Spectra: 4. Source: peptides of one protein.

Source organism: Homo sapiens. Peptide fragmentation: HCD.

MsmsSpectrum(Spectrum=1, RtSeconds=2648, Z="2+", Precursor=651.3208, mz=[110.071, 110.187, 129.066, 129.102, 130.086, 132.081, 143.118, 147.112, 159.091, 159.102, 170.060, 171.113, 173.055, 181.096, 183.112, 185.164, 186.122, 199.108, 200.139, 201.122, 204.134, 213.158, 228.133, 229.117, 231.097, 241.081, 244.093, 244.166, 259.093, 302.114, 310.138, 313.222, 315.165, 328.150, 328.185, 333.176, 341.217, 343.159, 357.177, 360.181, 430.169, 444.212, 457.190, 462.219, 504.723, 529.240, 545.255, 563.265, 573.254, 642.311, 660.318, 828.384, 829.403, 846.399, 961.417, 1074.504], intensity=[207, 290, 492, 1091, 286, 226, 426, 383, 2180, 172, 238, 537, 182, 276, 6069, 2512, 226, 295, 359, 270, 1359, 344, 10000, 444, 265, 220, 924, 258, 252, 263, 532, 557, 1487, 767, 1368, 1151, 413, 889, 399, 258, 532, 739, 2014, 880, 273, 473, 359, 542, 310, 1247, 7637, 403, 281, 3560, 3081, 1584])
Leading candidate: GAVIDWPTEEGK
Probability correct: 99%
Next best: none close
Matched peaks: y1 (147.112), y2 (204.134), y3 (333.176), y4 (462.219), y5 (563.265), y6 (660.318), y7 (846.399), y8 (961.417), y9 (1074.504), b2 (129.066), b3 (228.133), b4 (341.217), y1-18 (129.102), y1-17 (130.086), y2-18 (186.122), y3-18 (315.165), y4-18 (444.212), y5-18 (545.255), y7-18 (828.384), y9-17^2 (529.240), a3 (200.139), a4 (313.222), parent-18^2 (642.311), int(AV-28) (143.118), int(AV) (171.113), int(PT-18) (181.096), int(VI-28) (185.164), int(PT) (199.108), int(ID-28) (201.122), int(VI) (213.158), int(ID) (229.117), int(TE) (231.097), int(EE-18) (241.081), int(EE) (259.093), int(DW) (302.114), int(PTE-18) (310.138), int(PTE) (328.150), int(VID) (328.185), int(PTEE) (457.190), imm(W) (159.091)

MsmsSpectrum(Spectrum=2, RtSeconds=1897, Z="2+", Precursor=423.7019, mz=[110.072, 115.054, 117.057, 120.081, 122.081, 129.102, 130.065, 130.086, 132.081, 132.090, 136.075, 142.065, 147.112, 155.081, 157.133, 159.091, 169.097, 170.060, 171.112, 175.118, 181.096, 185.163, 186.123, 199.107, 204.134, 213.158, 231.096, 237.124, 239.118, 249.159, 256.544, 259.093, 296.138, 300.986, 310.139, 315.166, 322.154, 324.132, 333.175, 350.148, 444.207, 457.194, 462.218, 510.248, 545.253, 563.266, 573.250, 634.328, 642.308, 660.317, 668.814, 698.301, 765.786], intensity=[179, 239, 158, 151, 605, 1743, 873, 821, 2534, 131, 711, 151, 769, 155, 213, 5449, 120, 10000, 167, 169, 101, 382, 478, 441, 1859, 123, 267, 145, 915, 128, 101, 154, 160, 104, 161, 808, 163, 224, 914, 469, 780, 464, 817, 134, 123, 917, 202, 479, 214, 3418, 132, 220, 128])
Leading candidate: WPTEEGK
Probability correct: 99%
Next best: none close
Matched peaks: y1 (147.112), y2 (204.134), y3 (333.175), y4 (462.218), y5 (563.266), y6 (660.317), y1-18 (129.102), y1-17 (130.086), y2-18 (186.123), y3-18 (315.166), y4-18 (444.207), y5-18 (545.253), y6-18 (642.308), int(PT-28) (171.112), int(PT-18) (181.096), int(PT) (199.107), int(TE) (231.096), int(EE) (259.093), int(PTEE) (457.194), imm(W) (159.091)

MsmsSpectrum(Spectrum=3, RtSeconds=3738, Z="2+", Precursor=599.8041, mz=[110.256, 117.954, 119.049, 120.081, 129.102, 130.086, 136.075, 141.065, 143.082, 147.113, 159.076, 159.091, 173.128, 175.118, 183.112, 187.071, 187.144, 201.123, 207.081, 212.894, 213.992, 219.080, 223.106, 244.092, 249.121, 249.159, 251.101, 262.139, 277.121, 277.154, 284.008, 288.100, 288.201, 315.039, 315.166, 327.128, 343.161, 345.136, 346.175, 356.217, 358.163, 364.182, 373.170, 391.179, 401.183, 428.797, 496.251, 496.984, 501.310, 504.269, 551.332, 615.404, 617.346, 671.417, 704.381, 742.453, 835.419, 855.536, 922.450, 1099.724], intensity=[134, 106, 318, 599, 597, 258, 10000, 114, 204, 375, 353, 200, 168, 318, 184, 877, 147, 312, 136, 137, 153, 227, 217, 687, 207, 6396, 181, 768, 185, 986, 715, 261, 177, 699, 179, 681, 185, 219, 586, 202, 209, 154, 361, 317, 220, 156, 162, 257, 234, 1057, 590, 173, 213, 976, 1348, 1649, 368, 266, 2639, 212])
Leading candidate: LYSMSLLEDK
Probability correct: 99%
Next best: none close
Matched peaks: y1 (147.113), y2 (262.139), y3 (391.179), y4 (504.269), y5 (617.346), y6 (704.381), y7 (835.419), y8 (922.450), b2 (277.154), b3 (364.182), y1-18 (129.102), y1-17 (130.086), y3-18 (373.170), b3-18 (346.175), a2 (249.159), int(SL-28) (173.128), int(SL-18) (183.112), int(SL) (201.123), int(SM) (219.080), int(YS-28) (223.106), int(YS) (251.101), int(LLE) (356.217), imm(Y) (136.075)

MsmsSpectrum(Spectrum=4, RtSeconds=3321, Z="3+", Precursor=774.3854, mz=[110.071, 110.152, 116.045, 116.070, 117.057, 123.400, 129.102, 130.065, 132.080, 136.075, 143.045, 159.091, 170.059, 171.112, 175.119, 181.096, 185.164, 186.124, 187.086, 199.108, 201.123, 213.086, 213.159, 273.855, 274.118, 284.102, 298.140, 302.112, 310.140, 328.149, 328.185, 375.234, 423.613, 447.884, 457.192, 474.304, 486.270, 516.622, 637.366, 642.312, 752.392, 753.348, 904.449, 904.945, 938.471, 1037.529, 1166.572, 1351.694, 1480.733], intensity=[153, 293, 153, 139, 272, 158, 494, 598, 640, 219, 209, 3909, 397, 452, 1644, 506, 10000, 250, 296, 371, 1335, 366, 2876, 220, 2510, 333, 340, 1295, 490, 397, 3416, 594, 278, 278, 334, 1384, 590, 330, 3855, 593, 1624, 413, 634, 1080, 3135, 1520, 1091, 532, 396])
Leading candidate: VIDWPTEEGKEVWDYVTVR
Probability correct: 99%
Next best: none close
Matched peaks: y1 (175.119), y3 (375.234), y4 (474.304), y5 (637.366), y6 (752.392), y7 (938.471), y8 (1037.529), y9 (1166.572), y11 (1351.694), y12 (1480.733), y15^2 (904.449), b2 (213.159), b3 (328.185), a2 (185.164), int(PT-28) (171.112), int(PT-18) (181.096), int(GK) (186.124), int(PT) (199.108), int(VT) (201.123), int(DW-28) (274.118), int(DW) (302.112), int(PTE-18) (310.140), int(PTE) (328.149), int(PTEE) (457.192), int(PTEEGK) (642.312), imm(Y) (136.075), imm(W) (159.091), y15^2 13C (904.945)

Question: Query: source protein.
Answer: Retinoid-inducible serine carboxypeptidase (SCPEP1, Q9HB40).

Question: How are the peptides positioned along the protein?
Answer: GAVIDWPTEEGK (26-37), VIDWPTEEGKEVWDYVTVR (28-46), WPTEEGK (31-37), LYSMSLLEDK (216-225).

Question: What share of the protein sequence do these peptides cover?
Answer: Sequence coverage: 31/452 residues, 7%.